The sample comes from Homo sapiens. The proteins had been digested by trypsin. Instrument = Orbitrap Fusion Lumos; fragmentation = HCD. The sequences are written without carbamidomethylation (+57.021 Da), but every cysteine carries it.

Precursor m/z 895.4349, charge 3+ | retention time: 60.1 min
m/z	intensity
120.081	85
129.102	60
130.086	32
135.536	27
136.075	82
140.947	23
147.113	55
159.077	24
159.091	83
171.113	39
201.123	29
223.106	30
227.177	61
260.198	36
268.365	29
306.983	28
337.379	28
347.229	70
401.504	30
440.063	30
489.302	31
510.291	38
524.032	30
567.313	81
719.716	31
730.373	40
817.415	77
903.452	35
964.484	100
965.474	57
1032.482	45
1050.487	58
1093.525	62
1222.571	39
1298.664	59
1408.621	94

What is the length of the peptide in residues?
24 residues in total.

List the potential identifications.
* IGWSLTTSGM(ox)LLGEEEFSYGYSLK (0.99)

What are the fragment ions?
120.081 -> imm F, 129.102 -> y1-18, 130.086 -> y1-17, 136.075 -> imm Y, 147.113 -> y1, 159.091 -> imm W, 171.113 -> b2, 201.123 -> int. SL, 227.177 -> int. LL, 260.198 -> y2, 347.229 -> y3, 510.291 -> y4, 567.313 -> y5, 730.373 -> y6, 817.415 -> y7, 903.452 -> b9, 964.484 -> y8, 1032.482 -> b10-18, 1050.487 -> b10, 1093.525 -> y9, 1222.571 -> y10, 1408.621 -> y12

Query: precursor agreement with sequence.
Against the calculated m/z of 895.4315, the error is +3.8 ppm.

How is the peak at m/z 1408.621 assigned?
m/z 1408.621 is identified as y12, representing the last 12 residues (GEEEFSYGYSLK), charge 1+.